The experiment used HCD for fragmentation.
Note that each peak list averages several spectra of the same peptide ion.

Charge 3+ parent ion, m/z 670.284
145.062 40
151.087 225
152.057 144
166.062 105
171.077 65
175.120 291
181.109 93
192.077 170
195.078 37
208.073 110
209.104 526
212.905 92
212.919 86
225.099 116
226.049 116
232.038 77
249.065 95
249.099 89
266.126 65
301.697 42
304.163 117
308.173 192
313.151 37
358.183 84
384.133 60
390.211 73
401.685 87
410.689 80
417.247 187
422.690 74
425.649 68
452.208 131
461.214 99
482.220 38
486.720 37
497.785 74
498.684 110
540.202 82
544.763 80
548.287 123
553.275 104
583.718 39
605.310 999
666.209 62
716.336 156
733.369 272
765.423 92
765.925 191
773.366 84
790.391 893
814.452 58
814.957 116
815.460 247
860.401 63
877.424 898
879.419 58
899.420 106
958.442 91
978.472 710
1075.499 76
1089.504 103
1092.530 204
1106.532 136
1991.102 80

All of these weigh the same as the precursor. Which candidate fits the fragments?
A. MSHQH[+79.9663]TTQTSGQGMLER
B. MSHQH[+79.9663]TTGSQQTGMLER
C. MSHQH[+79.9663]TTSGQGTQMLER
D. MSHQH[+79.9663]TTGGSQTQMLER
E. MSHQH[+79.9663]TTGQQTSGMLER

Choice A, MSHQH[+79.9663]TTQTSGQGMLER. Series b and y, matched ions: 10 for A, 6 for B, 5 for C, 5 for D and 7 for E.

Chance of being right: 0.99
Peak annotations:
y5 605.310
y8 877.424
y7 790.391
y9 978.472
y1 175.120
y6 733.369
y3 417.247
y6-NH3 716.336
y10 1106.532
y4 548.287
y2 304.163
int(SH) 225.099
y10-NH3 1089.504
y6-H2O 2+ 358.183
y7-NH3 773.366
y10-H2O 2+ 544.763
int(HQ) 266.126
y8-NH3 860.401
int(SG) 145.062